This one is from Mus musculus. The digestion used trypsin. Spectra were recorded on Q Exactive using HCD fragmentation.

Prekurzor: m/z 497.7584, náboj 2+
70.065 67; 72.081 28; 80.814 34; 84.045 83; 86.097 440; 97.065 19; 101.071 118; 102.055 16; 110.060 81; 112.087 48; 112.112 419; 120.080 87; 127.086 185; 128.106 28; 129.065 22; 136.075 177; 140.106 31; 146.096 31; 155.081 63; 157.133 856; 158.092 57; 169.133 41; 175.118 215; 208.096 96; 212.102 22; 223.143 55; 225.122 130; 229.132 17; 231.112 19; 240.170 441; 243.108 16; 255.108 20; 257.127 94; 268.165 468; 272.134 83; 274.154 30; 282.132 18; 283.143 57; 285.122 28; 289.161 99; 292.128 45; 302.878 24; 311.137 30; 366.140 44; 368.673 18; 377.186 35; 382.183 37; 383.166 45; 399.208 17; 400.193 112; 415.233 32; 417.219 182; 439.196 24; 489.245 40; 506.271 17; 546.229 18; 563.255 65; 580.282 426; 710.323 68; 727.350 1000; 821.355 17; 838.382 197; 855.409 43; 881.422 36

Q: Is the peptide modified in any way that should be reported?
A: Affirmative: an acetaldehyde adduct on the N-terminus.

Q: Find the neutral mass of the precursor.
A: Using (m/z − 1.00728) × 2, the mass is 993.502 Da.

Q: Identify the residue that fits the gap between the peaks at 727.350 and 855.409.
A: The residue mass of glutamine (Q) is 128.059, which matches the gap of 128.059.

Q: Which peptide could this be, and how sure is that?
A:
1. (+26)-LQFYQNR (prob. 0.90)

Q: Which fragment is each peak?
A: 84.045 is imm. Q-NH3, 86.097 is imm. L/I, 101.071 is imm. Q, 112.087 is imm. R-NH3, 112.112 is a1, 120.080 is imm. F, 136.075 is imm. Y, 140.106 is b1, 158.092 is y1-NH3, 175.118 is y1, 240.170 is a2, 243.108 is internal QN, 268.165 is b2, 272.134 is y2-NH3, 282.132 is y4-NH3²⁺, 283.143 is internal FY-CO, 289.161 is y2, 292.128 is internal YQ, 311.137 is internal FY, 399.208 is y3-H2O, 400.193 is y3-NH3, 415.233 is b3, 417.219 is y3, 439.196 is internal QFY, 489.245 is prec-NH3²⁺, 563.255 is y4-NH3, 580.282 is y4, 710.323 is y5-NH3, 727.350 is y5, 838.382 is y6-NH3, 855.409 is y6

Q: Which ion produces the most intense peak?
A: mz=727.350; ion=y5; description=the last 5 residues (FYQNR), charge 1+